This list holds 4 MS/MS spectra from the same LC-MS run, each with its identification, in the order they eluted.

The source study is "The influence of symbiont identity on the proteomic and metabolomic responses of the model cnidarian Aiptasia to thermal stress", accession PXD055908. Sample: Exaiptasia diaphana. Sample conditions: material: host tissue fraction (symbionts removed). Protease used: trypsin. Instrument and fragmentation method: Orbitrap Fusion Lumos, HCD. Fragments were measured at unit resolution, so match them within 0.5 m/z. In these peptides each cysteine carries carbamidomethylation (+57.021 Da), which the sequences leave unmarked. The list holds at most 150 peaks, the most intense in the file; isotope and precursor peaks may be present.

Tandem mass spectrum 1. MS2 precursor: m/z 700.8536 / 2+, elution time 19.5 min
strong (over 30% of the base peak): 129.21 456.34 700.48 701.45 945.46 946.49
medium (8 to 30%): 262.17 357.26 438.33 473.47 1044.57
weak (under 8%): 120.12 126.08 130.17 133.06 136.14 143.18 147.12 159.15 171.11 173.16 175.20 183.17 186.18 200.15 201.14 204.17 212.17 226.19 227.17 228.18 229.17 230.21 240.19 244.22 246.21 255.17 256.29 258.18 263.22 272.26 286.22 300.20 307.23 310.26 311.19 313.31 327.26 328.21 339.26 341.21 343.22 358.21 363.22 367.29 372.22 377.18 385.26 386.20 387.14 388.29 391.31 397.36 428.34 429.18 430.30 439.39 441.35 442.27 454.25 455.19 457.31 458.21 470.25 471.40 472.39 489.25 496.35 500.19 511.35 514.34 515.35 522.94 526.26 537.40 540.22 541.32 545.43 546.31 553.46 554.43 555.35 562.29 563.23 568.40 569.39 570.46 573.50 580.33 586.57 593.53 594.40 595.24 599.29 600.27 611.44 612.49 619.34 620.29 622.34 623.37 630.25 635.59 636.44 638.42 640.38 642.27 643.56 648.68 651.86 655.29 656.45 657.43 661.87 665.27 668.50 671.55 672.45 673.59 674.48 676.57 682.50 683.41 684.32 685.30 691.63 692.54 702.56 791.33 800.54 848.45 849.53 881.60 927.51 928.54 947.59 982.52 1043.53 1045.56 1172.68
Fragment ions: [(175.20, "y1"), (201.14, "a2"), (229.17, "b2"), (244.22, "y2-H2O"), (262.17, "y2"), (339.26, "b3-H2O"), (357.26, "b3"), (358.21, "b3 isotope"), (377.18, "y3"), (428.34, "a4"), (438.33, "b4-H2O"), (456.34, "b4"), (457.31, "b4 isotope"), (473.47, "y9++"), (553.46, "b5"), (619.34, "y5"), (620.29, "y5 isotope"), (791.33, "y7"), (848.45, "y8"), (849.53, "y8 isotope"), (927.51, "y9-H2O"), (945.46, "y9"), (946.49, "y9 isotope"), (1044.57, "y10"), (1045.56, "y10 isotope"), (1172.68, "y11")]
Suggested sequence: VEKVPGGDIEDSR
Match confidence: 99%
Modifications: none
Protein's organism: Exaiptasia diaphana
Residues whose order the peaks leave open: V1-E2, G7-D8, I9-E10

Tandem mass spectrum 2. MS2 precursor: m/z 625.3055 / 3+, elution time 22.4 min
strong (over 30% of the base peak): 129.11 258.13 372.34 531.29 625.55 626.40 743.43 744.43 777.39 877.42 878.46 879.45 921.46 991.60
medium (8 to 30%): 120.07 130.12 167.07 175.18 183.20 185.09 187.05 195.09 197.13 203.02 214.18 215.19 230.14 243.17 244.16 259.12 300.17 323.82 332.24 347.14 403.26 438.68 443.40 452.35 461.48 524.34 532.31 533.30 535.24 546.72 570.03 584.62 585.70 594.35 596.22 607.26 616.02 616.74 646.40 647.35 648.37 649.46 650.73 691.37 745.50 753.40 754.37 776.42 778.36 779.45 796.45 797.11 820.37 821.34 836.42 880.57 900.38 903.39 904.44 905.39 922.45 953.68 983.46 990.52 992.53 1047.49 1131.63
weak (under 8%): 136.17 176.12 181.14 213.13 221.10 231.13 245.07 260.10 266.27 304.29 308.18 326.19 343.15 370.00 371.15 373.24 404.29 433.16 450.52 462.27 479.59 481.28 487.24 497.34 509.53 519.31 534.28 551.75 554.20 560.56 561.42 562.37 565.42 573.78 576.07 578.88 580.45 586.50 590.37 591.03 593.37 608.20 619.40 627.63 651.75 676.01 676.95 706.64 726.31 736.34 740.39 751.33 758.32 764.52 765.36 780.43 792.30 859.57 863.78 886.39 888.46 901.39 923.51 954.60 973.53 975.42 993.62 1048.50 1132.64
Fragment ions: [(120.07, "F immonium"), (175.18, "y1"), (214.18, "y2-H2O"), (243.17, "b2"), (323.82, "y7++"), (372.34, "b3 or y8++"), (461.48, "b8++"), (519.31, "b4"), (531.29, "y6"), (646.40, "y7"), (691.37, "b6"), (743.43, "y8"), (744.43, "y8 isotope"), (820.37, "b7"), (903.39, "b8-H2O"), (921.46, "b8"), (922.45, "b8 isotope"), (953.68, "y10"), (954.60, "y10 isotope"), (1131.63, "b10"), (1132.64, "b10 isotope")]
Suggested sequence: KNEFGDETPIPDGGKGGR
Match confidence: 99%
Modifications: none
Protein's organism: Exaiptasia diaphana
Residues whose order the peaks leave open: K1-N2, E3-F4, G5-D6, P9-I10, G13-G17

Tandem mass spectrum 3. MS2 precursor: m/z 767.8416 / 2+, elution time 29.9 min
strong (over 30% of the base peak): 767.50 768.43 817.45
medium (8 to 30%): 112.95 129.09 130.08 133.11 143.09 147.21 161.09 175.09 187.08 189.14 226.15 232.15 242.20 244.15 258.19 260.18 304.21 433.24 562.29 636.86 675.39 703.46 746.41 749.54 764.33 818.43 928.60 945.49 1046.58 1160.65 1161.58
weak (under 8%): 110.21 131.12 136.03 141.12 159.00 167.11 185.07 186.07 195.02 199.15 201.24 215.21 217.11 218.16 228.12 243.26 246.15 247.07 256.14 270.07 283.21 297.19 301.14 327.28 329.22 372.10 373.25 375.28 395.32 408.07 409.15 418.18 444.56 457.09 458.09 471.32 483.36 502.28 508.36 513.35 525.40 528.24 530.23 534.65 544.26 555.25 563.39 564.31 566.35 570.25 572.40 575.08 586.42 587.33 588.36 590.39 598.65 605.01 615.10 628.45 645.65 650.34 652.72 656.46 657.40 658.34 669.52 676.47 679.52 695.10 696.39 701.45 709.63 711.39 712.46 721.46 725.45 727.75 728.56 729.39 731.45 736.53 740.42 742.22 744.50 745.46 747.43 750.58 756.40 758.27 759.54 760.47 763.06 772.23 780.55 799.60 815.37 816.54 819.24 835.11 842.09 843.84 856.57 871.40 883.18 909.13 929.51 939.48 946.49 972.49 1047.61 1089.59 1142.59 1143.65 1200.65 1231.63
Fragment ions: [(161.09, "a2"), (175.09, "y1"), (189.14, "b2"), (304.21, "y2"), (433.24, "y3"), (544.26, "y4-H2O"), (562.29, "y4"), (563.39, "y4 isotope"), (658.34, "y5-NH3"), (675.39, "y5"), (676.47, "y5 isotope"), (729.39, "y6-NH3"), (746.41, "y6"), (747.43, "y6 isotope"), (817.45, "y7"), (818.43, "y7 isotope"), (945.49, "y8"), (946.49, "y8 isotope"), (1046.58, "y9"), (1047.61, "y9 isotope"), (1160.65, "y10"), (1161.58, "y10 isotope"), (1231.63, "y11")]
Suggested sequence: GMDANTQAALEEER
Match confidence: 99%
Modifications: none
Protein's organism: Exaiptasia diaphana
Residues whose order the peaks leave open: G1-M2

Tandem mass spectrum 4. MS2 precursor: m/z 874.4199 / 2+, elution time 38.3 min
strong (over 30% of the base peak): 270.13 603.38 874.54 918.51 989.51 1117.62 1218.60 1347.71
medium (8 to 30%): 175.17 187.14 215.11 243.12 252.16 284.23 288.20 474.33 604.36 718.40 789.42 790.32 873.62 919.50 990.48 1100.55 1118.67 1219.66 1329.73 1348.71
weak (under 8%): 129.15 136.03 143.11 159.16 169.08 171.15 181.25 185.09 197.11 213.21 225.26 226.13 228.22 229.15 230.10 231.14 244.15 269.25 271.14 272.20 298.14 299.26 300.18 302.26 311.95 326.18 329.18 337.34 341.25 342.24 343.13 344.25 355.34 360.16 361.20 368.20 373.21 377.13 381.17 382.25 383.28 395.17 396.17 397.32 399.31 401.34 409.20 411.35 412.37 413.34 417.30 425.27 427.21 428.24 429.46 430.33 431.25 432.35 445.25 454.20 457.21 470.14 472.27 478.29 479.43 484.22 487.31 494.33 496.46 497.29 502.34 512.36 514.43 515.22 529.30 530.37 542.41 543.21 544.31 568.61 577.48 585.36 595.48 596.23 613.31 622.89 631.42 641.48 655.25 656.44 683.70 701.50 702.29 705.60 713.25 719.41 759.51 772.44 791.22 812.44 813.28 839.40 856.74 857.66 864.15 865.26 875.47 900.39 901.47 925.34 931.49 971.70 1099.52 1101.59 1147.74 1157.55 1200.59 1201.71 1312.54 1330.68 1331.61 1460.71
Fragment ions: [(159.16, "a2"), (169.08, "b2-H2O"), (175.17, "y1"), (187.14, "b2"), (270.13, "b3-H2O or y2-H2O"), (288.20, "b3 or y2"), (383.28, "b4-H2O"), (399.31, "y3-H2O"), (401.34, "b4"), (417.30, "y3"), (474.33, "y4"), (502.34, "a5"), (512.36, "b5-H2O"), (530.37, "b5"), (585.36, "y5-H2O"), (603.38, "y5"), (604.36, "y5 isotope"), (613.31, "b6-H2O"), (631.42, "b6"), (718.40, "y6"), (719.41, "y6 isotope"), (759.51, "b7"), (789.42, "y7"), (790.32, "y7 isotope"), (812.44, "b8-H2O"), (918.51, "y8"), (919.50, "y8 isotope"), (989.51, "y9"), (990.48, "y9 isotope"), (1099.52, "y10-H2O"), (1100.55, "y10-NH3"), (1101.59, "y10-NH3 isotope"), (1117.62, "y10"), (1118.67, "y10 isotope"), (1200.59, "y11-H2O"), (1218.60, "y11"), (1219.66, "y11 isotope"), (1329.73, "y12-H2O"), (1347.71, "y12"), (1348.71, "y12 isotope")]
Suggested sequence: VSTLETQAEADEGEIR
Match confidence: 98%
Modifications: none
Residues whose order the peaks leave open: V1-S2, T3-L4, E14-I15